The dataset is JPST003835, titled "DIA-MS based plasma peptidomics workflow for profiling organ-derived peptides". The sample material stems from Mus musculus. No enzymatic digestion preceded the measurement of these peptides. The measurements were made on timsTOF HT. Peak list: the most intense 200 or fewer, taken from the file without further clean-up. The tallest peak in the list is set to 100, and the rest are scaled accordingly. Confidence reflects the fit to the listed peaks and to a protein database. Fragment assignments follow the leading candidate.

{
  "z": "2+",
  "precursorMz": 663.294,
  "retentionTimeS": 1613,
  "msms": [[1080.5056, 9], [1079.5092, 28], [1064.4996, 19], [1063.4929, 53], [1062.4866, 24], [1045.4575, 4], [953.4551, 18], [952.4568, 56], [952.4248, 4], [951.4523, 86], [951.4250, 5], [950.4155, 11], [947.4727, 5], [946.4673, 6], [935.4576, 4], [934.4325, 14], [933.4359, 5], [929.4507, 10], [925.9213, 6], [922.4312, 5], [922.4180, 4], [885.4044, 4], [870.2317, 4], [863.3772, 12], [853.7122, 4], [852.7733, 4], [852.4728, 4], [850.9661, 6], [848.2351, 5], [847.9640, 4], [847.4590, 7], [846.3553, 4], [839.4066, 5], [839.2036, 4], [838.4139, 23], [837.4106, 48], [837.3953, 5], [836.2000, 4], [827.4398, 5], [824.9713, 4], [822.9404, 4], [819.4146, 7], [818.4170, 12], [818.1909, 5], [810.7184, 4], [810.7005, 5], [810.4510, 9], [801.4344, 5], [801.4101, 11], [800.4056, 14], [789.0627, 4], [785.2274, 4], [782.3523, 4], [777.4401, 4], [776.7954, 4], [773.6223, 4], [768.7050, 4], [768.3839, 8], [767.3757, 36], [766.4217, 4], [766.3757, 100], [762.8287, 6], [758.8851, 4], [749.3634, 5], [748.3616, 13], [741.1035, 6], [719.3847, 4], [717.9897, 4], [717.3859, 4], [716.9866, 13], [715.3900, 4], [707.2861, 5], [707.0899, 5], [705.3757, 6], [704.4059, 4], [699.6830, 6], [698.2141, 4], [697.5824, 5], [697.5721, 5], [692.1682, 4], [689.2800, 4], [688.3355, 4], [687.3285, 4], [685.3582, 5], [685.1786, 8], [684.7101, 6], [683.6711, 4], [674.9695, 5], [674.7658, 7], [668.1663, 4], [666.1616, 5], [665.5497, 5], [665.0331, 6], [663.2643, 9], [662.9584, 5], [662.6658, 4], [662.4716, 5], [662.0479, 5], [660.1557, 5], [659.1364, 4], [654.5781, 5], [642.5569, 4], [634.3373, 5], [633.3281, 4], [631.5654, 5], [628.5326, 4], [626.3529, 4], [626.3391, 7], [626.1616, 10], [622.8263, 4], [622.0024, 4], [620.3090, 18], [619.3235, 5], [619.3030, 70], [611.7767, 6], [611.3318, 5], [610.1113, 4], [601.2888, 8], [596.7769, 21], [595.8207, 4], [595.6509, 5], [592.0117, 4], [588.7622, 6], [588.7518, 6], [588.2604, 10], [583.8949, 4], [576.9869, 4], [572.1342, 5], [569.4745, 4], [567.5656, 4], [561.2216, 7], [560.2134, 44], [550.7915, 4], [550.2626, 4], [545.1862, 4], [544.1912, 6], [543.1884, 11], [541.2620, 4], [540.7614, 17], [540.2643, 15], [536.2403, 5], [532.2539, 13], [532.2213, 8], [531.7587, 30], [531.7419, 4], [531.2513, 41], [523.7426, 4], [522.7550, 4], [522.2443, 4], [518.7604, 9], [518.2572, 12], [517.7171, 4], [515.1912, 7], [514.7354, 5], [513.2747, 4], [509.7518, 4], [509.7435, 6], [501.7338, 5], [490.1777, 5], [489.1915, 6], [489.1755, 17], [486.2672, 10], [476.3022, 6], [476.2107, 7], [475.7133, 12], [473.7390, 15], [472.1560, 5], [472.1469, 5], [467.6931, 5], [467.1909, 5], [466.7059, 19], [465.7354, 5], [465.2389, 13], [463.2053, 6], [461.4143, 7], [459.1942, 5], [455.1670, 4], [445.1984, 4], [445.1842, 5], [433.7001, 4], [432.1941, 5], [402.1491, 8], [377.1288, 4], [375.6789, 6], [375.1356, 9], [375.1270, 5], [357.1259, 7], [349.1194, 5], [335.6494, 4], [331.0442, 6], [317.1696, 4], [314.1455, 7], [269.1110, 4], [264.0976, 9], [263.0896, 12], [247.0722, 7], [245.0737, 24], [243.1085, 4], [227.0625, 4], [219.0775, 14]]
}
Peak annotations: y2+ +ED at 263.0896; y4+ +SL at 463.2053; y5+ +R at 619.3030; y6+ +F at 766.3757; y7+ +A at 837.4106; y8+ +N at 951.4523; y9+ +Q at 1079.5092; y9++ at 540.2643; b2+ +DM at 247.0722; b3+ +Q at 375.1356; b4+ +N at 489.1755; b5+ +A at 560.2134; b6+ +F at 707.2861; b7+ +R at 863.3772; b7++ at 432.1941; b8+ +S at 950.4155; b8++ at 475.7133; b9+ +L at 1063.4929; b10++ +E at 596.7769; y2-H2O+ at 245.0737; y4-H2O+ at 445.1842; y5-H2O+ at 601.2888; y6-H2O+ at 748.3616; y8-H2O+ at 933.4359; y8-NH3+ at 934.4325; y9-NH3+ at 1062.4866; y9-H2O++ at 531.2513; y9-NH3++ at 531.7419; b3-H2O+ at 357.1259; b4-NH3+ at 472.1469; b5-NH3+ at 543.1884; b6-H2O+ at 689.2800; b7-NH3+ at 846.3553; b8-H2O++ at 466.7059; b8-NH3++ at 467.1909; b9-NH3++ at 523.7426; b10-NH3++ at 588.2604; a2+ at 219.0775; a5+ at 532.2213; a8+ at 922.4180; internal QN at 243.1085; internal QNA at 314.1455; internal RSLE at 486.2672; b8-NH3++ isotope at 467.6931; b8++ isotope at 476.2107; b4+ isotope at 490.1777; y9++ isotope at 540.7614; y9++ 2nd isotope at 541.2620; b5-NH3+ isotope at 544.1912; b5+ isotope at 561.2216; b10-NH3++ isotope at 588.7622; y5+ isotope at 620.3090; y6-H2O+ isotope at 749.3634; y6+ isotope at 767.3757; y6+ 2nd isotope at 768.3839; y7+ isotope at 838.4139; b8+ isotope at 951.4250; b8+ 2nd isotope at 952.4248; y8+ isotope at 952.4568; y8+ 2nd isotope at 953.4551; b9+ isotope at 1064.4996; y9+ isotope at 1080.5056
Assignment: DMQNAFRSLED, 99%
Calculated monoisotopic mass: 1324.5718 Da
Share of listed intensity explained: 58%
Backbone bonds with an ion: 9 of 10
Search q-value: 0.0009
From protein: V-type proton ATPase catalytic subunit A (Atp6v1a, P50516)
Residues: 607-617
Protein's organism: Mus musculus
Residues whose order the peaks leave open: D1-M2